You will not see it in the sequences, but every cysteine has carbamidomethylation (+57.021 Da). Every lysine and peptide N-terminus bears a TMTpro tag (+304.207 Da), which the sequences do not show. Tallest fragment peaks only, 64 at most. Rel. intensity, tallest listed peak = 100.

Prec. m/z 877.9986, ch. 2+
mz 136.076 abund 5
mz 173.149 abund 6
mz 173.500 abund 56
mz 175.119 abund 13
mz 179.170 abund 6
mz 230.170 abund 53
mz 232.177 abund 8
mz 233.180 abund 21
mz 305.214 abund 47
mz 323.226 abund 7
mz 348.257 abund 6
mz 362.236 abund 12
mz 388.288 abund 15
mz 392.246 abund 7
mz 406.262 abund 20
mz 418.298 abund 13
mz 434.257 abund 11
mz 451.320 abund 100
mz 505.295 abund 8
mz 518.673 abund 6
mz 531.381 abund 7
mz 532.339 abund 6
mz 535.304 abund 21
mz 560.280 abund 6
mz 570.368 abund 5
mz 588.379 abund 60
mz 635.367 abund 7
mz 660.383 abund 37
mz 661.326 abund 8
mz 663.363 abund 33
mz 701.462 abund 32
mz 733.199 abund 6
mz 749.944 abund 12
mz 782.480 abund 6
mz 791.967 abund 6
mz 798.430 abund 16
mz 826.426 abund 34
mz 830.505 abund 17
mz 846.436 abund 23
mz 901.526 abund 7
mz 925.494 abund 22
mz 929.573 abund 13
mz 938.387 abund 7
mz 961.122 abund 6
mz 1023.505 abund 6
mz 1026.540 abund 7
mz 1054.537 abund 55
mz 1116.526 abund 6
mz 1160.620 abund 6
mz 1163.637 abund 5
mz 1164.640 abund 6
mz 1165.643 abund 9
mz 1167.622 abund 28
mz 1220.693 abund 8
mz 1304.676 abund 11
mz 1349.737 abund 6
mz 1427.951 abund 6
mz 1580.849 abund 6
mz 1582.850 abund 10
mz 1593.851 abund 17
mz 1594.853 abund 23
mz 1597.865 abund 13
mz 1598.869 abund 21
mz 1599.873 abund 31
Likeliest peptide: TEQYVELHK
Conf.: very high
Calculated mass: 1753.9860 Da
Mass error: -1.9 ppm
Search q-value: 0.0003
Organism: Rattus norvegicus
Peak assignments:
mz,ion
136.076,immonium Y
305.214,tag ion
406.262,b1
451.320,y1
535.304,b2
570.368,y2-H2O
588.379,y2
635.367,a3
663.363,b3
701.462,y3
798.430,a4
826.426,b4
830.505,y4
925.494,b5
929.573,y5
1026.540,a6
1054.537,b6
1167.622,b7
1220.693,y7
1304.676,b8
1349.737,y8

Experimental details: This one is from Rattus norvegicus. Conditions of this sample: material: whole brain. Proteolysis: trypsin. For these measurements the instrument was Orbitrap Fusion and fragmentation was done by HCD.